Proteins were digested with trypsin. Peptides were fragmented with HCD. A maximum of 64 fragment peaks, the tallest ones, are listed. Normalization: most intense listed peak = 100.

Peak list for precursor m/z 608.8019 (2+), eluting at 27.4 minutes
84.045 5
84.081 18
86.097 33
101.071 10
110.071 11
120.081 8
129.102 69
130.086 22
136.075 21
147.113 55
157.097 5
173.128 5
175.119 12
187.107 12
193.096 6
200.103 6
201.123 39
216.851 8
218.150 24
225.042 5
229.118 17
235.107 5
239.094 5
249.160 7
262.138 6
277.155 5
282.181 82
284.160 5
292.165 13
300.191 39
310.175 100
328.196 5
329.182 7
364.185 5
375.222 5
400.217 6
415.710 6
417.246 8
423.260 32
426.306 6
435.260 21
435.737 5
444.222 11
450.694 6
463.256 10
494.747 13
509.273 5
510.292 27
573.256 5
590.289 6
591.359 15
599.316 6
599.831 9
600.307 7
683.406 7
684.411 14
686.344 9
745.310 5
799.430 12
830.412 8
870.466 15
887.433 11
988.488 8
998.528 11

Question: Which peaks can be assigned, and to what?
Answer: imm(K-NH3) = 84.081; imm(L/I) = 86.097; imm(H) = 110.071; y1-H2O+ = 129.102; y1-NH3+ = 130.086; imm(Y) = 136.075; y1+ = 147.113; int. AGA = 200.103; a2+ = 201.123; b2+ = 229.118; y2-H2O+ = 292.165; y2+ = 310.175; y3-NH3+ = 364.185; y8++ = 415.710; y9++ = 444.222; y10++ = 494.747; y5+ = 509.273; y8+ = 830.412; y9+ = 887.433; y10+ = 988.488

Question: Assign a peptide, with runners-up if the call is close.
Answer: DLTGPSHAGAYK - 99%
Apparently also in the isolation window: ASREEILAQAK, 2+, precursor 608.34. Ions: y2+ = 218.150; y4+ = 417.246; b6+ = 686.344; b7+ = 799.430; b8+ = 870.466; b9+ = 998.528